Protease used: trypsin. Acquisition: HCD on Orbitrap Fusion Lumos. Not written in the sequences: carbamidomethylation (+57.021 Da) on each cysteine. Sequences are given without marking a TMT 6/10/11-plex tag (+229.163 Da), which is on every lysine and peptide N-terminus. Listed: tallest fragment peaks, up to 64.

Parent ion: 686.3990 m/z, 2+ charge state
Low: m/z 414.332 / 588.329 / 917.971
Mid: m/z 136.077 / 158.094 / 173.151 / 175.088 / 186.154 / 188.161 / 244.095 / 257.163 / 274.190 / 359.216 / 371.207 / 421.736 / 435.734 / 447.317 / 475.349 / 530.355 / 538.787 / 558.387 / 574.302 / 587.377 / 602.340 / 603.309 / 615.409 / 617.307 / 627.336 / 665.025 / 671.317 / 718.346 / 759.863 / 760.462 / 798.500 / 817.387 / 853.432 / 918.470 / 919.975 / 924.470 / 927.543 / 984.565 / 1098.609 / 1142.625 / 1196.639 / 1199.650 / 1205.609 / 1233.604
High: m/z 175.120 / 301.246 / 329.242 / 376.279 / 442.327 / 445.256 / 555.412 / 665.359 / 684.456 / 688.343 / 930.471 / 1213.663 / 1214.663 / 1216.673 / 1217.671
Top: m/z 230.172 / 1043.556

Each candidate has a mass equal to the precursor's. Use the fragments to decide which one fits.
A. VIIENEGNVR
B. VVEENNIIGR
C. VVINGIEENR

VIIENEGNVR, option A. b and y ions matched in the spectrum: 16 for A, 3 for B and 3 for C.

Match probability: 99%
Identified fragments: 158.09 = y1-NH3; 175.12 = y1; 230.17 = tag ion; 244.10 = int(EN); 257.16 = y2-NH3; 274.19 = y2; 301.25 = a1; 329.24 = b1; 371.21 = y3-NH3; 414.33 = a2; 442.33 = b2; 445.26 = y4; 555.41 = b3; 574.30 = y5; 671.32 = y6-NH3; 684.46 = b4; 688.34 = y6; 798.50 = b5; 817.39 = y7; 927.54 = b6; 930.47 = y8; 984.57 = b7; 1043.56 = y9; 1098.61 = b8